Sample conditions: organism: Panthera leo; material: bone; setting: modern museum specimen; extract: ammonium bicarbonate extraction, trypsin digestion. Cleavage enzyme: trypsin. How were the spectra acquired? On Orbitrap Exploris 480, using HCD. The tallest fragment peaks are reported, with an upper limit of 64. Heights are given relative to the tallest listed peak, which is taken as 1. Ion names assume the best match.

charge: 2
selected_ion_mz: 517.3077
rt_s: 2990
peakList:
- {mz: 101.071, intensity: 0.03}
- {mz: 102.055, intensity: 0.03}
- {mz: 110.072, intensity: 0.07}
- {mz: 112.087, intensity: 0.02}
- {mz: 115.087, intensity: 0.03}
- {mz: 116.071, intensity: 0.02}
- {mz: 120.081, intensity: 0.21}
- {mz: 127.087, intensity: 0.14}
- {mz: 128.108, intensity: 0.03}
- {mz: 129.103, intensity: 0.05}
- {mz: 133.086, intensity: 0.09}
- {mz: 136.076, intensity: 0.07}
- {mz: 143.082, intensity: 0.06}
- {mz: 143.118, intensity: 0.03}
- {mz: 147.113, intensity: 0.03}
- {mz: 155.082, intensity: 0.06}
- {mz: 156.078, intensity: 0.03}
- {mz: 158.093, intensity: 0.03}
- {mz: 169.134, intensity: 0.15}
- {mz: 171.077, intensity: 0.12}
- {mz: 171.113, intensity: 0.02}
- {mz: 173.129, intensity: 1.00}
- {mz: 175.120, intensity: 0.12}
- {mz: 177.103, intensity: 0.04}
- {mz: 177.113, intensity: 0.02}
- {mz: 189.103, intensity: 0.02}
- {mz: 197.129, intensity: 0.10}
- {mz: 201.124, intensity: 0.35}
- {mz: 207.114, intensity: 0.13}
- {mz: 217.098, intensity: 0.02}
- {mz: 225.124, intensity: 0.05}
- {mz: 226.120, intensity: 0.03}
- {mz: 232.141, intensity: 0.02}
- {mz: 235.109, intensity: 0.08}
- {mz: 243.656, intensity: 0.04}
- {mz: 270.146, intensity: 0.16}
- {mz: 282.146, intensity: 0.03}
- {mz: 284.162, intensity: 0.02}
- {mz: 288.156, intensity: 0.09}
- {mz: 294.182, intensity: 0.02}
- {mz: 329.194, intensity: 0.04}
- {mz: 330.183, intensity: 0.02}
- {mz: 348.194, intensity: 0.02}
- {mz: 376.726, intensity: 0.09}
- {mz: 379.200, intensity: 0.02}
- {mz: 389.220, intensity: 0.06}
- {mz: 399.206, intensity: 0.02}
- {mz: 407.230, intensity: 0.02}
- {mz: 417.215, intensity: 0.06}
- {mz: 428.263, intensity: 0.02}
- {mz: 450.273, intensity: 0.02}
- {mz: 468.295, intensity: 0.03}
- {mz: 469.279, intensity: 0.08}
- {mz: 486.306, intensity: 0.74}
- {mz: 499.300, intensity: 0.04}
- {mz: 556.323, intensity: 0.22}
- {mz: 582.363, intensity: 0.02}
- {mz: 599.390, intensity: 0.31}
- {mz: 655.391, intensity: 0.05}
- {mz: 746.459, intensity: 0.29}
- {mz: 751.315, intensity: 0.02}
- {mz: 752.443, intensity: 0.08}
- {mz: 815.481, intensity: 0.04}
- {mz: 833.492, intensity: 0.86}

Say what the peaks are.
175.12 y1 +R; 486.31 y4 +PTL; 243.66 y4²⁺; 599.39 y5 +L; 746.46 y6 +F; 833.49 y7 +S; 201.12 b2 +SL; 288.16 b3 +S; 158.09 y1-NH3; 468.30 y4-H2O; 469.28 y4-NH3; 582.36 y5-NH3; 815.48 y7-H2O; 270.15 b3-H2O; 417.22 b4-H2O; 173.13 a2; 207.11 internal-SF-CO; 217.10 internal-SF-H2O; 235.11 internal-SF; 330.18 internal-LSF-H2O; 348.19 internal-LSF; 112.09 Imm-R-NH3; 120.08 Imm-F

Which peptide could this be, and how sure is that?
{"SLSFLPTLR": "99%"}

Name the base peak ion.
m/z 173.129 is labelled a2, which refers to the first 2 residues (SL), charge 1+, minus CO.

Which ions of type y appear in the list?
y1, y4, y5, y6 and y7.

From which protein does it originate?
Biglycan (BGN, A0A8C8XXM3, Panthera leo), residues 273 to 281; it is shared, with other genes numbering 2.

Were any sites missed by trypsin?
No missed sites.